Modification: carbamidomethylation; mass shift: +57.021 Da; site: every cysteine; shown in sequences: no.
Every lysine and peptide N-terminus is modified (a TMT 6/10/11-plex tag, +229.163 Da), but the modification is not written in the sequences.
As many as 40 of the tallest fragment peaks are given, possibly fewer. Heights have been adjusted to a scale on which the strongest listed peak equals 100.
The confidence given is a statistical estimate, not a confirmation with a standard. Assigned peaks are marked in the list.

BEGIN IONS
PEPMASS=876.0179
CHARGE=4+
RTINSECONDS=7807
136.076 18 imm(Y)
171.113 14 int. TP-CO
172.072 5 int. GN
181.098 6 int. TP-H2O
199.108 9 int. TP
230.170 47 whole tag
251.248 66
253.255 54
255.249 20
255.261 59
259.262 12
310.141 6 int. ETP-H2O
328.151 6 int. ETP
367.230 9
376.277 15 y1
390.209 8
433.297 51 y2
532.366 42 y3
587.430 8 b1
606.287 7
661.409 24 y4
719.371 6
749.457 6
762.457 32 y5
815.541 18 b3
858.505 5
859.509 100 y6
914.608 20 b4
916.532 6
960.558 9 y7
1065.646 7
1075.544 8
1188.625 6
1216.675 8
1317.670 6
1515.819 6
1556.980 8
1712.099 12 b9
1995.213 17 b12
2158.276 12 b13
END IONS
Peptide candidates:
- KVEVPLKETPEGYVGNLTPTEVGK [confident]
Molecular formula: C148[13C]16H270N32[15N]4O46 | Precursor error: +3.2 ppm | Matched intensity: 61% | Bonds covered: 13 of 23 | From protein: Calponin-homology (CH) domain-containing protein (MGAL_10B092334B, A0A8B6CEG0) | Protein positions: 860-883 | Protein's organism: Mytilus galloprovincialis
Likely also present: HPSVVSSCNLELENLITDTNR (3+), giving y3 390.209, y5 606.287, y6 719.371, b5 749.457, y9 1075.544, y10 1188.625, y11 1317.670

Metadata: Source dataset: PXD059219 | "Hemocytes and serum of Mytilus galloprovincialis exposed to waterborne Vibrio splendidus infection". The sample was taken from Mytilus galloprovincialis. For digestion, trypsin was used. The mass spectrometer was LTQ Orbitrap Elite.